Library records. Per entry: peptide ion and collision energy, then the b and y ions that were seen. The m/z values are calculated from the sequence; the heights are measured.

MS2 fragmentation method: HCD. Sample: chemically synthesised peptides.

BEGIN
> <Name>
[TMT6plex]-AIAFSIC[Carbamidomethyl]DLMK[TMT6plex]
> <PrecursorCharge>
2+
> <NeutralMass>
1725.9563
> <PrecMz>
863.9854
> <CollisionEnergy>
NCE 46
# ProductMz|INTENSITY|label
301.2073|100|b1
414.2914|62|b2
485.3285|41|b3
376.2757|29|y1
632.3969|20|b4
719.4290|15|b5
507.3162|12|y2
620.4003|10|y3
1107.5706|5|b8
735.4272|3|y4
895.4579|3|y5
832.5130|1|b6
1095.5740|1|y7
END

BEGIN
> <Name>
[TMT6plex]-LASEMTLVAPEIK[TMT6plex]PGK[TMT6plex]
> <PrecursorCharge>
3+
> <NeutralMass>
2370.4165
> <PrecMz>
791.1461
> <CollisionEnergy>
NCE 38
# ProductMz|INTENSITY|label
530.3500|100|y3
613.8973|56|y7++
862.4542|33|b6
343.2543|27|b1
630.3660|27|b4
975.5382|25|b7
649.4158|23|y8++
500.8496|21|y5++
761.4065|19|b5
1226.7872|19|y7
414.2914|18|b2
1074.6067|18|b8
376.2757|13|y1
444.3076|12|y4++
887.6078|12|y4
1145.6438|12|b9
921.5442|10|b13++
1297.8243|7|y8
698.9500|6|y9++
433.2972|5|y2
1000.6919|4|y5
755.4921|3|y10++
565.3709|2|y6++
806.0159|2|y11++
871.5361|2|y12++
1129.7345|2|y6
1371.7391|2|b11
1396.8928|2|y9
END

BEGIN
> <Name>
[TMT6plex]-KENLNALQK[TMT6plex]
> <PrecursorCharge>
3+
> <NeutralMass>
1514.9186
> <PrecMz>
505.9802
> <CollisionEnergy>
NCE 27
# ProductMz|INTENSITY|label
504.3343|100|y2
376.2757|46|y1
450.2610|46|b6++
617.4184|36|y3
601.3507|31|b3
487.3078|24|b2
506.8031|16|b7++
688.4555|15|y4
414.7425|12|b5++
714.4348|12|b4
309.2128|10|y3++
802.4984|10|y5
899.5148|9|b6
252.6708|7|y2++
357.7210|7|b4++
828.4777|5|b5
244.1575|4|b2++
344.7314|2|y4++
401.7528|2|y5++
1012.5989|2|b7
END

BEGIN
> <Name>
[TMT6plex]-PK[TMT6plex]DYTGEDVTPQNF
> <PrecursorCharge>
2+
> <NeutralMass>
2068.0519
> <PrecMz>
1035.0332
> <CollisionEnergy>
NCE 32
# ProductMz|INTENSITY|label
682.8585|100|b8++
505.2405|88|y4
782.9166|51|b10++
1364.7098|39|b8
732.3928|36|b9++
1564.8259|32|b10
799.5078|31|b3
1463.7782|20|b9
895.4723|13|b12++
606.2882|12|y5
280.1292|10|y2
408.1878|9|y3
1249.6829|8|b7
831.4430|7|b11++
1063.6188|7|b5
625.3451|6|b7++
684.4809|6|b2
962.5712|5|b4
166.0863|4|y1
END

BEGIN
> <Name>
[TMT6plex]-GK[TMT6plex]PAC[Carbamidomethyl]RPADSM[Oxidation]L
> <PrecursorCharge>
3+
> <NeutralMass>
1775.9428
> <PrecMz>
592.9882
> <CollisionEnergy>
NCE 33
# ProductMz|INTENSITY|label
322.7284|100|b2++
564.8392|45|b6++
706.3976|40|b9++
132.1019|25|y1
749.9136|25|b10++
823.4313|20|b11++
279.1373|15|y2
406.7733|15|b4++
649.2861|15|y6
366.1693|10|y3
486.7887|10|b5++
1133.5078|10|y10
287.1917|5|b1
648.8842|5|b8++
745.8865|5|y11++
END

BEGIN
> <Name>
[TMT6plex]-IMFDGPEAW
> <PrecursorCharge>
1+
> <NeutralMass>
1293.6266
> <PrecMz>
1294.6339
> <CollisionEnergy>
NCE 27
# ProductMz|INTENSITY|label
736.3901|100|b4
1090.5441|56|b8
1019.5070|27|b7
793.4116|17|b5
621.3632|13|b3
474.2948|12|b2
343.2543|9|b1
952.3869|4|y8
890.4644|3|b6
821.3464|2|y7
END

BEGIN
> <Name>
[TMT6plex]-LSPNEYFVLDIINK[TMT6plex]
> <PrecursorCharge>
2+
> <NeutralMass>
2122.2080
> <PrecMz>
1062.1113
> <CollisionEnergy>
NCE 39
# ProductMz|INTENSITY|label
343.2543|100|b1
430.2863|100|b2
490.3187|78|y2
376.2757|65|y1
716.4868|62|y4
770.4246|54|b5
933.4879|49|b6
603.4027|47|y3
831.5137|41|y5
1080.5563|41|b7
1407.7357|39|b10
944.5978|35|y6
1179.6248|25|b8
1043.6663|20|y7
1190.7346|17|y8
641.3820|14|b4
1292.7089|11|b9
1353.7980|11|y9
1520.8198|9|b11
1693.9363|5|y12
END

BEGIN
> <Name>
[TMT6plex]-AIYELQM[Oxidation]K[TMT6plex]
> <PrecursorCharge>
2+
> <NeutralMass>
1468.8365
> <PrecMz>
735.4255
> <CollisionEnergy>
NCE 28
# ProductMz|INTENSITY|label
414.2914|100|b2
301.2073|92|b1
706.3973|85|b4
376.2757|50|y1
577.3547|46|b3
819.4814|44|b5
1056.5597|38|y6
764.4538|35|y4
947.5400|29|b6
651.3697|28|y3
523.3112|26|y2
893.4964|20|y5
1169.6438|15|y7
END

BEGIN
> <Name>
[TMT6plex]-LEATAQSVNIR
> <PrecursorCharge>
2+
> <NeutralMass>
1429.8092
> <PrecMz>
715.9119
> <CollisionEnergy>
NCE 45
# ProductMz|INTENSITY|label
175.1190|100|y1
472.2969|73|b2
644.3817|61|b4
343.2543|58|b1
543.3340|42|b3
715.4188|41|b5
288.2030|22|y2
843.4774|21|b6
716.4050|18|y6
959.5269|15|y9
402.2459|14|y3
930.5094|14|b7
588.3464|11|y5
501.3144|10|y4
787.4421|10|y7
1088.5695|8|y10
888.4897|6|y8
1029.5778|1|b8
1143.6207|1|b9
END

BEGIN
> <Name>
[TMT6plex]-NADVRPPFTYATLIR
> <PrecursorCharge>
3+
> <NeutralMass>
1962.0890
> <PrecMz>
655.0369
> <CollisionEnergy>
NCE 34
# ProductMz|INTENSITY|label
717.4168|100|y12++
530.2772|65|b3
1178.6569|13|y10
175.1190|12|y1
393.2270|11|b5++
589.8320|11|y10++
781.9119|9|b12++
838.4539|8|b13++
894.9959|5|b14++
629.3456|3|b4
695.8694|3|b10++
731.3880|3|b11++
837.4828|3|y7
1081.6040|3|y9
344.2131|2|b1
415.2502|2|b2
614.3378|2|b9++
736.4352|2|y6
810.4489|2|y14++
541.3057|1|y9++
573.3719|1|y5
667.8826|1|y11++
785.4467|1|b5
END

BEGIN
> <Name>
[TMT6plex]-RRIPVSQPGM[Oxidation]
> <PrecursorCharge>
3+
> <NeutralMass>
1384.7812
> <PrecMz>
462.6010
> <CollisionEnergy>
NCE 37
# ProductMz|INTENSITY|label
533.8378|100|b7++
610.8749|35|b9++
469.8085|34|b6++
166.0532|33|y1
320.1275|19|y3
223.0747|15|y2
582.3641|13|b8++
426.2925|6|b5++
271.6898|4|b2++
328.2319|2|b3++
376.7583|2|b4++
386.2713|2|b1
938.6097|2|b6
1066.6683|2|b7
542.3724|1|b2
655.4565|1|b3
END

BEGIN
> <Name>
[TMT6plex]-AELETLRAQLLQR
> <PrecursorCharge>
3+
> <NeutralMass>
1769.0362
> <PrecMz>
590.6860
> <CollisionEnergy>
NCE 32
# ProductMz|INTENSITY|label
175.1190|100|y1
549.8408|100|y9++
672.3766|80|b4
677.8983|80|b10++
734.4402|80|b11++
798.4695|80|b12++
621.3562|60|b9++
728.4413|60|y6
735.4254|60|y12++
430.2499|40|b2
543.3340|40|b3
670.9041|40|y11++
773.4243|40|b5
521.8083|20|b7++
529.3456|20|y4
657.4042|20|y5
END

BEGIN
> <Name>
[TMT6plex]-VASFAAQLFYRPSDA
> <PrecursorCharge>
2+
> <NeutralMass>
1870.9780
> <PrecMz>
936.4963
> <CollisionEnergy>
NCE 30
# ProductMz|INTENSITY|label
891.9725|100|b14++
329.2386|70|b1
742.4166|48|b11++
400.2757|38|b2
705.4133|32|b5
904.5090|32|b7
487.3078|28|b3
389.1667|24|y4
776.4504|24|b6
1543.7540|24|y14
634.3762|22|b4
1017.5930|20|b8
1167.5793|18|y10
1238.6165|18|y11
1472.7168|18|y13
1096.5422|10|y9
834.4590|8|b13++
855.3995|8|y7
1164.6615|8|b9
1385.6848|8|y12
545.2678|6|y5
END